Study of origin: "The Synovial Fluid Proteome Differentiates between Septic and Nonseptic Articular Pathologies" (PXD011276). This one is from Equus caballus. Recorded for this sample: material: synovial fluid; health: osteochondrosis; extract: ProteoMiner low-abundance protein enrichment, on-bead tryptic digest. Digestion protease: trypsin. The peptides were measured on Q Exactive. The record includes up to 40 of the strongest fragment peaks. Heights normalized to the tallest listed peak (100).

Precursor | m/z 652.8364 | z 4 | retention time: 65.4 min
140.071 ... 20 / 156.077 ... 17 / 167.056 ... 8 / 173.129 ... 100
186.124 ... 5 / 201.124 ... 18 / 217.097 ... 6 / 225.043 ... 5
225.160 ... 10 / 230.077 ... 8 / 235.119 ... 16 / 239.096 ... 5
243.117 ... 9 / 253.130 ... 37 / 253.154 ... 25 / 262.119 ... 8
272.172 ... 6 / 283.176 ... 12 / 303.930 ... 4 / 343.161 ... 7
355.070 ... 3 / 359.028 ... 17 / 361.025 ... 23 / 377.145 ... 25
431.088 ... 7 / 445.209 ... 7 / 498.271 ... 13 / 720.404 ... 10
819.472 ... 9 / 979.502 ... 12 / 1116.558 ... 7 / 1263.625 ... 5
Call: SLFNDLIADKDLFHC[+57.0215]VSFTLPR (confidence 0.90)
Modified residues: carbamidomethylation on C15 | Chemical formula: C119H182N30O34S | Calculated mass: 2607.3155 Da | Mass error: +0.4 ppm | Cleavages seen: 7 of 21 | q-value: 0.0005 | Taxon: Equus caballus
Matched peaks: 173.129 a2 | 377.145 int FND | 201.124 b2 | 979.502 y8 | 720.404 y6 | 819.472 y7 | 343.161 int NDL | 1116.558 y9 | 445.209 b4-NH3 | 272.172 y2 | 1263.625 y10